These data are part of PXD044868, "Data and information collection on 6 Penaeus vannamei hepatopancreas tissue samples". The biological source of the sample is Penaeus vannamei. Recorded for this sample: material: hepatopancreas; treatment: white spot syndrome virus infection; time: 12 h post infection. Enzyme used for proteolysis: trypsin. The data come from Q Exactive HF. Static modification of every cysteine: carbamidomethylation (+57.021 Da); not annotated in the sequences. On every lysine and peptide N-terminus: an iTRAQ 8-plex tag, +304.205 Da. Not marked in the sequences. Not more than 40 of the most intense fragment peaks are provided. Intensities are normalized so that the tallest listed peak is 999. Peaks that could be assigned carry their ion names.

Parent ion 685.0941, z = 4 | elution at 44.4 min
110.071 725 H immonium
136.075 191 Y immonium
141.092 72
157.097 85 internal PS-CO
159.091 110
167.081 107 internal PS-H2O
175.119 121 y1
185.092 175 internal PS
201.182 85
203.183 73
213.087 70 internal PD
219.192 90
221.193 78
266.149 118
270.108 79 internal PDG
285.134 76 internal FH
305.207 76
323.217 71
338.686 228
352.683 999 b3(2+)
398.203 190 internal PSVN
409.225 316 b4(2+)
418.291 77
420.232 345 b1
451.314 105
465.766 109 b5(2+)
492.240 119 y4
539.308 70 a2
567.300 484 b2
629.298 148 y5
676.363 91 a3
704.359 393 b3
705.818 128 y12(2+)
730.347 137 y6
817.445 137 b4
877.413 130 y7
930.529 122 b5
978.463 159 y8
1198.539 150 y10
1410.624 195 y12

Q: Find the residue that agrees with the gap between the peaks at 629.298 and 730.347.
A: Observed 101.049, residue mass 101.048, matched to threonine (T).

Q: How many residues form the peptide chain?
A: The peptide has 21 residues.

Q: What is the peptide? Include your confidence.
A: DFHILPSVNPDGYTFTHTSER (prob. 0.99)

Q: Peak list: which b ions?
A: b1, b2, b3, b4 and b5.

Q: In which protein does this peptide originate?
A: Carboxypeptidase A2-like (C7M84_015306, A0A423U9K3), residues 240 to 260.

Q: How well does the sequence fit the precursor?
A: The mass error is +0.8 ppm, as the calculated m/z is 685.0935.

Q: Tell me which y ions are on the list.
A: y1, y4, y5, y6, y7, y8, y10 and y12.